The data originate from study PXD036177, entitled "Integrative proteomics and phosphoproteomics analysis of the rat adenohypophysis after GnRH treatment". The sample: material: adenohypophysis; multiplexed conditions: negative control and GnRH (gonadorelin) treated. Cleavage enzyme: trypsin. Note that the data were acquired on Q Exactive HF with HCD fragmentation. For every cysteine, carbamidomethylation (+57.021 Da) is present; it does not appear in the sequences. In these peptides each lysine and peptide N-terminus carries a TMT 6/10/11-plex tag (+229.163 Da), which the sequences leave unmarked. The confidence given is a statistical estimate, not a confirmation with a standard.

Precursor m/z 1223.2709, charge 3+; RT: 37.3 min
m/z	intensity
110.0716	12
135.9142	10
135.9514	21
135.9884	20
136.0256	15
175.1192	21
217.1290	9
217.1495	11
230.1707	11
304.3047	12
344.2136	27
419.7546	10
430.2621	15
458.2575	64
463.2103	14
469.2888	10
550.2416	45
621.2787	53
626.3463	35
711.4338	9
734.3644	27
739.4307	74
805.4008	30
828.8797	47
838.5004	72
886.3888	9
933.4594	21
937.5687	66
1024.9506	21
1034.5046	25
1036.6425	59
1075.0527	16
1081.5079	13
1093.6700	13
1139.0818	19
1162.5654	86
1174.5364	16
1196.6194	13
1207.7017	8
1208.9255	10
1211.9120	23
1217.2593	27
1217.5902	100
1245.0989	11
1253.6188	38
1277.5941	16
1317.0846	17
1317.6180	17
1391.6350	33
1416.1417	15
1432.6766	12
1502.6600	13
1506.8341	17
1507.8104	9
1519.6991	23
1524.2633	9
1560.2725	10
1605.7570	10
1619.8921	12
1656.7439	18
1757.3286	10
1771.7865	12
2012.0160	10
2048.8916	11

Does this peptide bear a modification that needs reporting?
No modification to report.

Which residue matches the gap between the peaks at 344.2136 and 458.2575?
Spacing 114.0439 -> asparagine (N), residue mass 114.0429.

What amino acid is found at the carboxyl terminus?
R, arginine.

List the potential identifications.
NNPAIVVVGNNGQINYDHQNDGATQALASCQR - 99%

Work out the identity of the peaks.
175.1192 [y1], 463.2103 [y3], 550.2416 [y4], 621.2787 [y5], 734.3644 [y6], 805.4008 [y7], 933.4594 [y8], 1034.5046 [y9], 1162.5654 [y11], 1277.5941 [y12], 1391.6350 [y13], 1519.6991 [y14], 1656.7439 [y15], 828.8797 [y15++], 1771.7865 [y16], 886.3888 [y16++], 2048.8916 [y18], 1024.9506 [y18++], 1605.7570 [y30++], 344.2136 [b1], 458.2575 [b2], 626.3463 [b4], 739.4307 [b5], 838.5004 [b6], 937.5687 [b7], 1036.6425 [b8], 1093.6700 [b9], 1207.7017 [b10], 1506.8341 [b13], 1075.0527 [b18++], 1139.0818 [b19++], 1253.6188 [b21++], 1524.2633 [b27++], 1502.6600 [y14-NH3], 1245.0989 [b21-NH3++], 430.2621 [a2], 711.4338 [a5], 1217.2593 [precursor-H2O+++], 1217.5902 [precursor-NH3+++], 110.0716 [immonium H], 230.1707 [whole tag]

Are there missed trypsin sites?
No.

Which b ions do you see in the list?
b1, b2, b4, b5, b6, b7, b8, b9, b10, b13, b18, b19, b21 and b27.

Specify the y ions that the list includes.
y1, y3, y4, y5, y6, y7, y8, y9, y11, y12, y13, y14, y15, y16, y18 and y30.